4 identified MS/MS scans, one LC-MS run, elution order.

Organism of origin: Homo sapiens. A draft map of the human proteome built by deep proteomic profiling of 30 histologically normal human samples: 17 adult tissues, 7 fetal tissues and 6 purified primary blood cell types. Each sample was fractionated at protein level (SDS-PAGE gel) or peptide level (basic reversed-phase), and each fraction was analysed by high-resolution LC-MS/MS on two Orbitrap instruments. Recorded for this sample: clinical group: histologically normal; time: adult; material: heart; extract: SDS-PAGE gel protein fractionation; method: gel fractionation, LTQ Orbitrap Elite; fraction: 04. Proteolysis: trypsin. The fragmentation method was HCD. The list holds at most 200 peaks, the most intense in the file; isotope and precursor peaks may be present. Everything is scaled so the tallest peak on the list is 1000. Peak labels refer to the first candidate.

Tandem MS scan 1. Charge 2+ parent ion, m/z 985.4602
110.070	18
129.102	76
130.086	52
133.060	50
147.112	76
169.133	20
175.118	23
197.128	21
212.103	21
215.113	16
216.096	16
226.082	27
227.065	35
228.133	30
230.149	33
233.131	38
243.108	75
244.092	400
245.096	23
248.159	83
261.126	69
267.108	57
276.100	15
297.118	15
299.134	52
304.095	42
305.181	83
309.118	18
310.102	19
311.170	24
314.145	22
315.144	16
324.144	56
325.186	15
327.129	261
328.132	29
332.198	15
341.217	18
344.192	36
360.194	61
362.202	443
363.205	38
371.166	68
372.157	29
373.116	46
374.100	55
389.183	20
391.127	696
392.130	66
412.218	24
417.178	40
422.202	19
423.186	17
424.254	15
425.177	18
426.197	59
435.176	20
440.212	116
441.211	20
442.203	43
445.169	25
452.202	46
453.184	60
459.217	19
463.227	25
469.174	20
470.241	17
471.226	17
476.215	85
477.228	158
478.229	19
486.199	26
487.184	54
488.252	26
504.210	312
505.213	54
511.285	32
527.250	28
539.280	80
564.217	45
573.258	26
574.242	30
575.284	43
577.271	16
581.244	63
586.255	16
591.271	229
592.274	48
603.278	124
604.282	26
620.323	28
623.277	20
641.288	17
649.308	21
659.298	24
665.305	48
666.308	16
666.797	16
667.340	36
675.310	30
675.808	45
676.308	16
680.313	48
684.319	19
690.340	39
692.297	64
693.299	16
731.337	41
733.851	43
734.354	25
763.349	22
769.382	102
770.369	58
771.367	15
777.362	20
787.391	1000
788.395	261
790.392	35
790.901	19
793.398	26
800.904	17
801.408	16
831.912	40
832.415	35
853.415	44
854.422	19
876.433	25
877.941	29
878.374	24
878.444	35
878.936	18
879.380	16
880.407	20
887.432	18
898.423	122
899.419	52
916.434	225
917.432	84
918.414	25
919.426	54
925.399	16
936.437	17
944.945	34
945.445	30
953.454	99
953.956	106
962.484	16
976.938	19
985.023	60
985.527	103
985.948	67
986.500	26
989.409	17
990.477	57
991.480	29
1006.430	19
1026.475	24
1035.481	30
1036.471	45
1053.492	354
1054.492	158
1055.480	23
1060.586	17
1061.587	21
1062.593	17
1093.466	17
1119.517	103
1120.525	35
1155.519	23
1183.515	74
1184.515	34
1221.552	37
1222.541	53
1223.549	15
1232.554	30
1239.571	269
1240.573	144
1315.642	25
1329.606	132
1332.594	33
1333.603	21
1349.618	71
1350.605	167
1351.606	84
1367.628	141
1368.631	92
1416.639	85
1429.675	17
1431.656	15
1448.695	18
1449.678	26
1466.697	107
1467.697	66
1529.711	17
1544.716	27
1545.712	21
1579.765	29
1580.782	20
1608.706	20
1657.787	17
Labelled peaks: y1 (147.112); y2 (248.159); y3 (305.181); y4 (362.202); y5 (477.228); y6 (591.271); y7 (690.340); y8 (787.391); y9 (916.434); y10 (1053.492); y10^2+ (527.250); y11 (1239.571); y12 (1367.628); y12^2+ (684.319); y13 (1466.697); y13^2+ (733.851); y14^2+ (790.392); b2 (244.092); b3 (391.127); b4 (504.210); b5 (603.278); b6 (731.337); b9 (1183.515); b13 (1608.706); y1-H2O (129.102); y1-NH3 (130.086); y2-H2O (230.149); y4-H2O (344.192); y5-H2O (459.217); y6-H2O (573.258); y6-NH3 (574.242); y8-H2O (769.382); y8-NH3 (770.369); y9-H2O (898.423); y10-H2O (1035.481); y11-H2O (1221.552); y11-NH3 (1222.541); y12-H2O (1349.618); y12-NH3 (1350.605); y12-H2O^2+ (675.310); y12-NH3^2+ (675.808); y13-H2O (1448.695); y13-NH3 (1449.678); y16-NH3^2+ (919.426); b2-H2O (226.082); b2-NH3 (227.065); b3-CH4SO (327.129); b3-H2O (373.116); b3-NH3 (374.100); b4-CH4SO (440.212); b4-H2O (486.199); b4-NH3 (487.184); b5-CH4SO (539.280); b5-NH3 (586.255); b6-CH4SO (667.340); b7-CH4SO (853.415); b8-CH4SO (990.477); b8-H2O (1036.471); b9-CH4SO (1119.517); b11-CH4SO (1315.642); b12-CH4SO (1429.675); b13-CH4SO (1544.716); a2 (216.096); a4 (476.215); a5 (575.284); a9 (1155.519); precursor-CH4SO^2+ (953.454); precursor-NH3^2+ (976.938); internal-PV-CO (169.133); internal-PV (197.128); internal-VQ (228.133); internal-M[+15.9949]L-CO (233.131); internal-M[+15.9949]L (261.126); internal-HE (267.108); internal-QM[+15.9949] (276.100); internal-PVN (311.170); internal-QW (315.144); internal-WH (324.144); internal-LVQ (341.217); internal-M[+15.9949]LV (360.194); internal-QM[+15.9949]L (389.183); internal-PVND (426.197); internal-WHE-H2O (435.176); internal-QWH (452.202); internal-WHE (453.184); internal-HEPV (463.227); internal-QM[+15.9949]LV (488.252); internal-QWHE (581.244); Imm-H (110.070); b2 isotope (245.096); b3-CH4SO isotope (328.132); y4 isotope (363.205); b3 isotope (392.130); b4-CH4SO isotope (441.211); y5 isotope (478.229); b4 isotope (505.213); y6 isotope (592.274); b5 isotope (604.282); y12-NH3^2+ isotope (676.308); y13^2+ isotope (734.354); y8-NH3 isotope (771.367); y8 isotope (788.395); y14^2+ isotope (790.901); b7-CH4SO isotope (854.422); y9-H2O isotope (899.419); y9 isotope (917.432); precursor-CH4SO^2+ isotope (953.956); b8-CH4SO isotope (991.480); y10 isotope (1054.492); b9-CH4SO isotope (1120.525); b9 isotope (1184.515); y11-NH3 isotope (1223.549); y11 isotope (1240.573); y12-NH3 isotope (1351.606); y12 isotope (1368.631); y13 isotope (1467.697); b13-CH4SO isotope (1545.712)
Top hit: DQM[+15.9949]LVQWHEPVNDGGTK - almost certain, 99%
Calculated monoisotopic mass: 1968.9000 Da; Precursor error: +3.0 ppm; Backbone bonds with an ion: 15 of 16; Measured neutral mass: 1968.906 Da

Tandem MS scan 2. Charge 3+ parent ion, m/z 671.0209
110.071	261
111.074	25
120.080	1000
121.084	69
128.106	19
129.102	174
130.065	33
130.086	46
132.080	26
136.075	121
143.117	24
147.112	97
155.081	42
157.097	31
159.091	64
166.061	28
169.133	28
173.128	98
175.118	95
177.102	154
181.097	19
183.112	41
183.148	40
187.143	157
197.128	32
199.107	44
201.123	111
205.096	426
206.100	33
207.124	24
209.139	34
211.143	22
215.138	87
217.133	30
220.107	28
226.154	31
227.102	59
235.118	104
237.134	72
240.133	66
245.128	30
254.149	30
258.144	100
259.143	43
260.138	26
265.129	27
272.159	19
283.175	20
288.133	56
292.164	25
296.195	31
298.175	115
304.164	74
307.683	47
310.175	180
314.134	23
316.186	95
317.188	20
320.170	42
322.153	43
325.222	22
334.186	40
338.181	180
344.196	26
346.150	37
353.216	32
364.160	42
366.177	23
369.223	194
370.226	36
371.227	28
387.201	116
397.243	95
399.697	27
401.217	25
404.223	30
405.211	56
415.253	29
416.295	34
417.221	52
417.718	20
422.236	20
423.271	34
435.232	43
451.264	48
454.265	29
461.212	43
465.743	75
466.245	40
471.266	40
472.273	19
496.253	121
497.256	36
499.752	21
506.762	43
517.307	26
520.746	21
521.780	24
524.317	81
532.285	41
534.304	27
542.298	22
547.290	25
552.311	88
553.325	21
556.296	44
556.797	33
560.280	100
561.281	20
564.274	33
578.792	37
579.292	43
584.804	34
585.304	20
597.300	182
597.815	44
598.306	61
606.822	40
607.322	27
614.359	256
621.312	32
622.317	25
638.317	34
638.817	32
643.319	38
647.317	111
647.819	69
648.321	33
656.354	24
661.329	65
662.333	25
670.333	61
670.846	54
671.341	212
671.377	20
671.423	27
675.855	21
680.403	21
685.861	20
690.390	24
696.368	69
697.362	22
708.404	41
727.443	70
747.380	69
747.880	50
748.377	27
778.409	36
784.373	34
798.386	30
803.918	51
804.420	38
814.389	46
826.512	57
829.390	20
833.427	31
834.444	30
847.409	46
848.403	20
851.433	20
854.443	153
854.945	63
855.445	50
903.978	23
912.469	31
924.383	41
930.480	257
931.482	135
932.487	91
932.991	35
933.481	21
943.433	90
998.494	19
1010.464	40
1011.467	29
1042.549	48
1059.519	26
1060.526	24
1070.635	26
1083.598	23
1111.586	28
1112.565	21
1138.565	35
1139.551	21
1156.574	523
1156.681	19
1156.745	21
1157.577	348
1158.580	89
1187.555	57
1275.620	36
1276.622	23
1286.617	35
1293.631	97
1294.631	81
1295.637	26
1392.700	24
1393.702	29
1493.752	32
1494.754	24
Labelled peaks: y1 (147.112); y2 (310.175); y3 (496.253); y4 (597.300); y5 (696.368); y6 (833.427); y6^2+ (417.221); y7 (930.480); y7^2+ (465.743); y8 (1059.519); y9 (1156.574); y9^2+ (578.792); y10 (1293.631); y10^2+ (647.317); y11 (1392.700); y12 (1493.752); y12^2+ (747.380); y13^2+ (803.918); y14^2+ (854.443); y15^2+ (903.978); b2 (205.096); b3 (304.164); b4 (405.211); b15^2+ (851.433); y1-H2O (129.102); y1-NH3 (130.086); y2-H2O (292.164); y4-H2O (579.292); y7-H2O (912.469); y9-H2O (1138.565); y9-NH3 (1139.551); y10-H2O (1275.620); y10-H2O^2+ (638.317); b4-H2O (387.201); b10-H2O^2+ (532.285); a2 (177.102); internal-GV (157.097); internal-VT-CO (173.128); internal-VT-H2O (183.112); internal-TI-CO (187.143); internal-TI-H2O (197.128); internal-PE-CO (199.107); internal-VT (201.123); internal-HP-CO (207.124); internal-VH-CO (209.139); internal-TI (215.138); internal-PE (227.102); internal-HP (235.118); internal-VH (237.134); internal-GVT-H2O (240.133); internal-GVT (258.144); internal-TW-CO (260.138); internal-TW (288.133); internal-TIT-H2O (298.175); internal-TIT (316.186); internal-TVH-H2O (320.170); internal-VHP (334.186); internal-TVH (338.181); internal-HPE-H2O (346.150); internal-HPE (364.160); internal-GVTI (371.227); internal-VTIT (415.253); internal-TVHP (435.232); internal-ITVH (451.264); internal-HPEP (461.212); internal-PEPHV (560.280); internal-PHVTW (621.312); internal-PEPHVT (661.329); internal-PHVTWY (784.373); Imm-H (110.071); Imm-F (120.080); Imm-Y (136.075); Imm-W (159.091); Imm-H isotope (111.074); Imm-F isotope (121.084); b2 isotope (206.100); internal-TIT isotope (317.188); y7^2+ isotope (466.245); y3 isotope (497.256); internal-PEPHV isotope (561.281); y4 isotope (598.306); internal-PHVTW isotope (622.317); y10-H2O^2+ isotope (638.817); y10^2+ isotope (647.819); y10^2+ 2nd isotope (648.321); internal-PEPHVT isotope (662.333); y12^2+ isotope (747.880); y12^2+ 2nd isotope (748.377); y13^2+ isotope (804.420); y14^2+ isotope (854.945); y14^2+ 2nd isotope (855.445); y7 isotope (931.482); y7 2nd isotope (932.487); y8 isotope (1060.526); y9 isotope (1157.577); y9 2nd isotope (1158.580); y10-H2O isotope (1276.622); y10 isotope (1294.631); y10 2nd isotope (1295.637); y11 isotope (1393.702); y12 isotope (1494.754)
Top hit: FGVTITVHPEPHVTWYK - almost certain, 99%
Calculated monoisotopic mass: 2010.0363 Da; Precursor error: +2.3 ppm; Backbone bonds with an ion: 15 of 16; Measured neutral mass: 2010.041 Da

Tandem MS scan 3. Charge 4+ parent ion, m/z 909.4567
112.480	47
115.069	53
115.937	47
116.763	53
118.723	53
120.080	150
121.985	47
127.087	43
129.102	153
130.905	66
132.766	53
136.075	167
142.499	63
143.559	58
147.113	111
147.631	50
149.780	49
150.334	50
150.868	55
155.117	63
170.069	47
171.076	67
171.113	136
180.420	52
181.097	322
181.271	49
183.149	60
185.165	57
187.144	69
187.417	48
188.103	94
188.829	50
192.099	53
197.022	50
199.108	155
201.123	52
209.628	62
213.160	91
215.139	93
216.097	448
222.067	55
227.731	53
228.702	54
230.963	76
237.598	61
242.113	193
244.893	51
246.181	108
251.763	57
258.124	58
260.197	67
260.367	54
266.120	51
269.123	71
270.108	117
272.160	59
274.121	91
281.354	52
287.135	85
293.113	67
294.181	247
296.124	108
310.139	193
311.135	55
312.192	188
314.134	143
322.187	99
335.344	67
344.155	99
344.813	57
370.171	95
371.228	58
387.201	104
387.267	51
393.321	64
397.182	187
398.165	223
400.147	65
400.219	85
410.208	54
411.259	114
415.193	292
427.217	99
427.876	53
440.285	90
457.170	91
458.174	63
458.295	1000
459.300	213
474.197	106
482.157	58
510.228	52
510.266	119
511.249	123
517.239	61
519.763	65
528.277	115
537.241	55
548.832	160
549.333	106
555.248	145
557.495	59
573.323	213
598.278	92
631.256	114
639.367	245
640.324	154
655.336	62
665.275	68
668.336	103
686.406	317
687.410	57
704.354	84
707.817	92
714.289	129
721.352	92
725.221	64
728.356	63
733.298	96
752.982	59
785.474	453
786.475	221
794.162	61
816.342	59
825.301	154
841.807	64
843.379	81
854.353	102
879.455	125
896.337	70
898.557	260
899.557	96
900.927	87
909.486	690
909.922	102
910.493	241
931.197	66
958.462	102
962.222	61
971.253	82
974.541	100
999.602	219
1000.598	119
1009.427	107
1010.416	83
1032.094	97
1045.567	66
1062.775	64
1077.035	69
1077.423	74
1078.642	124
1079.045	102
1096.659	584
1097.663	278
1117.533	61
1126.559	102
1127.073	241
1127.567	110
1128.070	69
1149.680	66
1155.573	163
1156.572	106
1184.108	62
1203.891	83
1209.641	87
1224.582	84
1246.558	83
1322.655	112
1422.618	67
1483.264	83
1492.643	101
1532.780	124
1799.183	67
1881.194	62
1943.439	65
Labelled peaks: y1 (147.113); y2 (260.197); y4 (458.295); y5 (573.323); y6 (686.406); y7 (785.474); y8 (898.557); y9 (999.602); y10 (1096.659); y10^2+ (548.832); y23^3+ (879.455); b2 (216.097); b3 (287.135); b4 (344.155); b5 (415.193); b6 (528.277); y1-H2O (129.102); y4-H2O (440.285); y10-H2O (1078.642); y11-H2O (1149.680); b3-H2O (269.123); b3-NH3 (270.108); b5-H2O (397.182); b5-NH3 (398.165); b6-H2O (510.266); b6-NH3 (511.249); b7-NH3 (598.278); b8-H2O (668.336); a2 (188.103); a5 (387.201); internal-PT-CO (171.113); internal-PT-H2O (181.097); internal-IV-CO (185.165); internal-TI-CO (187.144); internal-PT (199.108); internal-IS (201.123); internal-IV (213.160); internal-TI (215.139); internal-AIS (272.160); internal-IC[+57.0215] (274.121); internal-EY (293.113); internal-PTI-H2O (294.181); internal-PSE-H2O (296.124); internal-PTI (312.192); internal-PSE (314.134); internal-PTIV (411.259); internal-LDPT (427.217); internal-IC[+57.0215]KD (517.239); internal-PSESTE (631.256); internal-PTIVLD (639.367); Imm-Y (136.075); y4 isotope (459.300); y10^2+ isotope (549.333); y6 isotope (687.410); y7 isotope (786.475); y8 isotope (899.557); y9 isotope (1000.598); y10 isotope (1097.663)
Top hit: NTAGAISAPSESTETIIC[+57.0215]KDEYEAPTIVLDPTIK - highly likely, 90%
Calculated monoisotopic mass: 3633.7971 Da; Precursor error: +0.2 ppm; Backbone bonds with an ion: 15 of 33; Measured neutral mass: 3633.798 Da

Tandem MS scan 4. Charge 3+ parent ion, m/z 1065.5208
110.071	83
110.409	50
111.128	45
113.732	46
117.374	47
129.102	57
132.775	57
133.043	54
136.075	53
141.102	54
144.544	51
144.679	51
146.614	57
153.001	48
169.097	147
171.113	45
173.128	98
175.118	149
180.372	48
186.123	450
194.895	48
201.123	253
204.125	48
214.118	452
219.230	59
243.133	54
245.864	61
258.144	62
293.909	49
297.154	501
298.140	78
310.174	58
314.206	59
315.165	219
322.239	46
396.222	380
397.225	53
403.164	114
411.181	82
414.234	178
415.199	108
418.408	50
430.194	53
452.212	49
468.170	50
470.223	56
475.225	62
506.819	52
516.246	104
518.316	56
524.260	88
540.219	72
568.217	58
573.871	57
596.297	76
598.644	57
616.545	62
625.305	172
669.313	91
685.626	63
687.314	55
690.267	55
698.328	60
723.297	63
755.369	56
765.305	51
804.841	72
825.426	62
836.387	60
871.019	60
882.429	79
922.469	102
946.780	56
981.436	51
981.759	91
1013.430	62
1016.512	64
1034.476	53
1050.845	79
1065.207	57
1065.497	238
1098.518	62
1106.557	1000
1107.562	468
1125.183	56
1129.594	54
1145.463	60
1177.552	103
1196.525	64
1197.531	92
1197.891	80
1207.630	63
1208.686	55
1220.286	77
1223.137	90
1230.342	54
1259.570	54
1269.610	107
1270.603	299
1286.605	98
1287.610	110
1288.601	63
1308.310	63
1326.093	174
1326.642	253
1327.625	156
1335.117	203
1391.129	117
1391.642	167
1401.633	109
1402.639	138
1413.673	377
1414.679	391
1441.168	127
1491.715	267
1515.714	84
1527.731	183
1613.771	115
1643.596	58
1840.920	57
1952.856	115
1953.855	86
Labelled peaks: y1 (175.118); y3 (524.260); y4 (625.305); y6 (825.426); y7 (922.469); y9 (1106.557); y11 (1326.642); y12 (1413.673); b2 (214.118); b3 (315.165); b4 (414.234); y13-NH3^2+ (755.369); y23-NH3^2+ (1326.093); b3-H2O (297.154); b3-NH3 (298.140); b4-H2O (396.222); b16-H2O^2+ (882.429); b25-NH3^2+ (1327.625); a2 (186.123); internal-VT-CO (173.128); internal-VT (201.123); internal-IE (243.133); internal-ISG (258.144); internal-TVI (314.206); internal-LEC[+57.0215] (403.164); internal-C[+57.0215]HI (411.181); internal-LEC[+57.0215]H (540.219); Imm-H (110.071); Imm-C(cam) (133.043); Imm-Y (136.075); b4-H2O isotope (397.225); y9 isotope (1107.562); y12 isotope (1414.679)
Top hit: NVTVIEGESVTLEC[+57.0215]HISGYPSPTVTWYR - highly likely, 90%
Calculated monoisotopic mass: 3193.5390 Da; Precursor error: +0.5 ppm; Backbone bonds with an ion: 11 of 27; Measured neutral mass: 3193.541 Da